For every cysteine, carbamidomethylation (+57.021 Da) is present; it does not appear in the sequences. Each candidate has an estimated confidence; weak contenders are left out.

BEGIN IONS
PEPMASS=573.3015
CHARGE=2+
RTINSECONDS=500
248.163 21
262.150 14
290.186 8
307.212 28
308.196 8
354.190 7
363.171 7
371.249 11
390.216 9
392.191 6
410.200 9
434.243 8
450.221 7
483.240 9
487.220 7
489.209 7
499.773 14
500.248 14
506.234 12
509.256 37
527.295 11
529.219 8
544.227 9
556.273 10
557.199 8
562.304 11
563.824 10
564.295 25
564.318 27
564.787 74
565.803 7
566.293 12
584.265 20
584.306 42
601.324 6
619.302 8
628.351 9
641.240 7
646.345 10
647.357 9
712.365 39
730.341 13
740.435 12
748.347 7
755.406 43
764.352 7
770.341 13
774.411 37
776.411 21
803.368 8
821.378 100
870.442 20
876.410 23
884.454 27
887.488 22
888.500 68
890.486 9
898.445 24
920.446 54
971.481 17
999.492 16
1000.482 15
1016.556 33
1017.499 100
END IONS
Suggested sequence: KPVGSDQWTK [99%]
PTMs: none | Backbone bonds with an ion: 8 of 9 | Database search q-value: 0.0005 | Observed mass: 1144.588 Da
Fragment ions:
  248.163 y2
  434.243 y3
  562.304 y4
  764.352 y6
  821.378 y7
  920.446 y8
  1017.499 y9
  509.256 y9++
  584.306 b6
  712.365 b7
  898.445 b8
  999.492 b9
  500.248 b9++
  803.368 y7-H2O
  1000.482 y9-NH3
  307.212 b3-H2O
  308.196 b3-NH3
  566.293 b6-H2O
  564.295 parent-H2O++
  564.787 parent-NH3++

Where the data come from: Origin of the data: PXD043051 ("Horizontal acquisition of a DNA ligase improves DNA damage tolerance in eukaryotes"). Species sampled: Adineta vaga. The sample: material: whole animal soluble protein extract. Digestion of the proteins employed trypsin. The mass spectrometer used for acquisition was timsTOF Pro.